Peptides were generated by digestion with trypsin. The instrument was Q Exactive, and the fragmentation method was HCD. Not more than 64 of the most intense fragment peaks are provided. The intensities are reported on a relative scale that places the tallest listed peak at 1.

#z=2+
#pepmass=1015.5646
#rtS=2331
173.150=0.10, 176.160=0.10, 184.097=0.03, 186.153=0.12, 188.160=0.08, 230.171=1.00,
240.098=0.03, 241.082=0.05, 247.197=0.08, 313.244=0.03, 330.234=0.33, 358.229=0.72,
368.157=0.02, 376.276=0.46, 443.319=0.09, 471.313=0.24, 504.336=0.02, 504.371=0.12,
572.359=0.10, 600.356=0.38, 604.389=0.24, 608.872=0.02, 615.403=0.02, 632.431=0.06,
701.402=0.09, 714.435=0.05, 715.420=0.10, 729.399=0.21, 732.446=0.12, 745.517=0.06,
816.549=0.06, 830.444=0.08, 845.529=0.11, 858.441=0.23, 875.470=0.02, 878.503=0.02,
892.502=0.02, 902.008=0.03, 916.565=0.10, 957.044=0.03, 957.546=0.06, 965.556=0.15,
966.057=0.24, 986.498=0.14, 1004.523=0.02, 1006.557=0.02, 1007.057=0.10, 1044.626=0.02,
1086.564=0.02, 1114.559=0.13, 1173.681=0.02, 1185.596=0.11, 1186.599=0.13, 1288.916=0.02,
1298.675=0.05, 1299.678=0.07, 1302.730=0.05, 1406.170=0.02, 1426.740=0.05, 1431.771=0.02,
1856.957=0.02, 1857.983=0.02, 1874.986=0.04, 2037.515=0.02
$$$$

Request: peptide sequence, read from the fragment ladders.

The precursor is at m/z 1015.5646, its charge is 2+, and its neutral mass is 2029.115 Da.

y series read C-terminus first; origin at water plus a proton (19.018):
y1 376.276: +357.258 = K(+229.16)
y? 604.389: +228.113 = maybe D + L/I, or E + V, or M + P; order not shown
y? 732.446: +128.057 = Q
y? 845.529: +113.083 = L/I
y? 916.565: +71.036 = A
y? 1044.626: +128.061 = Q
Beyond the last y ion, up to the whole peptide (MH+): 985.50 = a gap, left open

We read the b series from the N-terminus, starting from a proton (1.007):
b1 358.229: +357.222 = Q with the terminal +229.16
b2 471.313: +113.084 = L/I
b3 600.356: +129.043 = E
b4 729.399: +129.043 = E
b5 858.441: +129.042 = E
b6 986.498: +128.057 = Q
b7 1114.559: +128.061 = Q
b8 1185.596: +71.037 = A
b9 1298.675: +113.079 = L/I
b10 1426.740: +128.065 = Q
Step from the last b ion to MH+ less water: 585.37 = a gap, left open

Reading, N- to C-terminus: (tmt)-QLEEEQQALQ<228.113>K(tmt) (unresolved stretches are given as masses). Each L may be isoleucine.

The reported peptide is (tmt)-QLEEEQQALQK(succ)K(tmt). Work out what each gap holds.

- K(succ): calculated 228.111, observed 228.113
Calculated mass 2029.110 Da; observed 2029.115 Da.

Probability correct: 90%
Annotation: [(230.171, "cleaved tag"), (358.229, "b1"), (376.276, "y1"), (600.356, "b3"), (330.234, "a1"), (471.313, "b2"), (604.389, "y2"), (858.441, "b5"), (729.399, "b4"), (986.498, "b6"), (1186.599, "b8 13C"), (1114.559, "b7"), (732.446, "y3"), (845.529, "y4"), (1185.596, "b8"), (572.359, "a3"), (916.565, "y5"), (715.420, "y3-NH3"), (1007.057, "parent-NH3^2"), (443.319, "a2"), (701.402, "a4"), (830.444, "a5"), (1299.678, "b9 13C"), (1426.740, "b10"), (714.435, "y3-H2O"), (1298.675, "b9"), (1044.626, "y6"), (1006.557, "parent-H2O^2"), (1086.564, "a7")]